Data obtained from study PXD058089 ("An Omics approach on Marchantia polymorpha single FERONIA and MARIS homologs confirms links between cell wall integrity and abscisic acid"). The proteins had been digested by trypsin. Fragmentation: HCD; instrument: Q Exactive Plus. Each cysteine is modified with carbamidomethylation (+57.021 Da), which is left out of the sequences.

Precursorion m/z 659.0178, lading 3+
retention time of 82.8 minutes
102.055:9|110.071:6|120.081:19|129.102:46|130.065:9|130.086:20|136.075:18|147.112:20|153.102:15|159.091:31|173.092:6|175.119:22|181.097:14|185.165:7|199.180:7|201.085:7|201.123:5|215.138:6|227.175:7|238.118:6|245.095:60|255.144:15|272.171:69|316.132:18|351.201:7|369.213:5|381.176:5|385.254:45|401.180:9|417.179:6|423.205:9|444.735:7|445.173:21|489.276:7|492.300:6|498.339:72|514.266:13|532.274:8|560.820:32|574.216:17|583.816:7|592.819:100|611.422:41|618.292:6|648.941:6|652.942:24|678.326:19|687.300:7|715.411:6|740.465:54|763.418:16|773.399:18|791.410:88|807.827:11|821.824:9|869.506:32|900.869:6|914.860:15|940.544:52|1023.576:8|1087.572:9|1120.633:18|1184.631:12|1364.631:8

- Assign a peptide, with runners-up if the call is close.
  KMYGPTIPM(ox)AEEILIPR
Chance of being right: 0.99
Other candidates: nothing close

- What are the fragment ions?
  E immonium: 102.06
Y immonium: 136.08
int AE-CO: 173.09
y1: 175.12
int IL-CO: 199.18
int AE: 201.09
int TI: 215.14
int IL: 227.18
int PM(ox): 245.10
y2-NH3: 255.14
y2: 272.17
int PM(ox)A: 316.13
int GPTI: 369.21
y3: 385.25
b3: 423.21
b8 2+: 444.74
int PM(ox)AE: 445.17
y4: 498.34
y10-CH4SO 2+: 560.82
int PM(ox)AEE: 574.22
y10-H2O 2+: 583.82
y10 2+: 592.82
y5: 611.42
b11 2+: 618.29
b6: 678.33
int PM(ox)AEEI: 687.30
y6: 740.47
a7: 763.42
b7-H2O: 773.40
b7: 791.41
y7: 869.51
y8: 940.54
y9-CH4SO: 1023.58
y9: 1087.57
y10-CH4SO: 1120.63
y10: 1184.63